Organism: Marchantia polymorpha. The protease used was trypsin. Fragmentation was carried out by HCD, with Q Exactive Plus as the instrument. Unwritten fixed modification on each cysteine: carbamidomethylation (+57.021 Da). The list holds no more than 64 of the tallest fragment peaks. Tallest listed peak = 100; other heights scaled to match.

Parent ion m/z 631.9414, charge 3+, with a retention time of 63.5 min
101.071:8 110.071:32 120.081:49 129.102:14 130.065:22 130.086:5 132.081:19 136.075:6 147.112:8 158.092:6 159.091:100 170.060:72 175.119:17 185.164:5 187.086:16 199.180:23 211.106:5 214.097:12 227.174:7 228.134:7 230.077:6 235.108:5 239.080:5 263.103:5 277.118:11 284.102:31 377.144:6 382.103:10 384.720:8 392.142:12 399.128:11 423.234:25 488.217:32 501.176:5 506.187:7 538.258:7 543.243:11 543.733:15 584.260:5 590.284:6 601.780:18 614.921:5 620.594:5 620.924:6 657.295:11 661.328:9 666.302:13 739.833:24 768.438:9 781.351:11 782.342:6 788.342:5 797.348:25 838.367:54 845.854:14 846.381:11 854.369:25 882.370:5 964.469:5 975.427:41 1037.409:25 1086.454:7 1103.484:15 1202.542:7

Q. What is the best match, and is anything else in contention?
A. WNDFEVQHGNEDTFR
How sure: confident, 99%
Also possible: nothing close

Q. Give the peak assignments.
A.
- 159.091: imm(W)
- 838.367: y7
- 120.081: imm(F)
- 975.427: y8
- 488.217: y8++
- 110.071: imm(H)
- 284.102: b2-NH3
- 854.369: y14++
- 423.234: y3
- 797.348: y13++
- 739.833: y12++
- 601.780: y10++
- 175.119: y1
- 543.733: y9-NH3++
- 1103.484: y9
- 845.854: y14-NH3++
- 666.302: y11++
- 392.142: internal DFE
- 657.295: y11-H2O++
- 781.351: y6
- 543.243: y9-H2O++
- 277.118: internal FE
- 399.128: b3-NH3
- 101.071: imm(Q)
- 538.258: y4
- 1202.542: y10
- 228.134: internal VQ
- 1086.454: y9-NH3
- 506.187: internal NDFE
- 230.077: internal ND
- 377.144: internal NDF
- 158.092: y1-NH3
- 788.342: y13-H2O++
- 263.103: internal DF
- 235.108: internal DF-CO

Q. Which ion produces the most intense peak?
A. m/z 159.091: imm(W), the immonium ion of tryptophan.

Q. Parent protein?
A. Pre-mRNA-splicing factor SYF1 (AXG93_2036s1020, A0A176VVV3), residues 744 to 758.

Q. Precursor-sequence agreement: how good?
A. theoretical_mz=631.9432; error=-2.9 ppm.

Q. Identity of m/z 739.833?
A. m/z 739.833 is assigned as y12++, that is, the last 12 residues (FEVQHGNEDTFR), charge 2+.